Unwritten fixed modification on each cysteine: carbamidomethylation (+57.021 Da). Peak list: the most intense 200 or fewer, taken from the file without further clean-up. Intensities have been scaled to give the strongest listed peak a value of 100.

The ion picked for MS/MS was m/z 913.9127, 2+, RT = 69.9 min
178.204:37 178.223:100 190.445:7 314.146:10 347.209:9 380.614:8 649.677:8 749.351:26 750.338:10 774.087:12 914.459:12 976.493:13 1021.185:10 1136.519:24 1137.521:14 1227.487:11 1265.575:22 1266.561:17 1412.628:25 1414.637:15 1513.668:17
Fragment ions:
- y3, 347.209
- y6, 749.351
- y8, 976.493
- y9, 1136.519
- y10, 1265.575
- y11, 1412.628
- y12, 1513.668
- b5, 314.146
- y9 13C, 1137.521
Likeliest peptide: GGAGATFECNICLETAR, 90%
Modified residues: only the fixed ones | Elemental formula: C74H119N23O27S2 | Error: +1.2 ppm | Cleavages seen: 7 of 16 | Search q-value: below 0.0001 | From protein: E3 ubiquitin-protein ligase RNF5 (RNF5, Q99942) | Species: Homo sapiens

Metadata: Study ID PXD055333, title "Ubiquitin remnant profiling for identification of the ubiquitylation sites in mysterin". Species: Homo sapiens. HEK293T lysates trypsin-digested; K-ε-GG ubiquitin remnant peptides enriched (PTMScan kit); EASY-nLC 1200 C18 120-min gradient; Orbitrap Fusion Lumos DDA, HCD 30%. Conditions of this sample: strain: HEK293T; material: cells; genotype: mysterin RING finger mutant (H4014N) overexpression; extract: K-ε-GG ubiquitin remnant peptide enrichment. Digestion of the proteins employed trypsin. Which instrument and fragmentation? Orbitrap Fusion Lumos and HCD.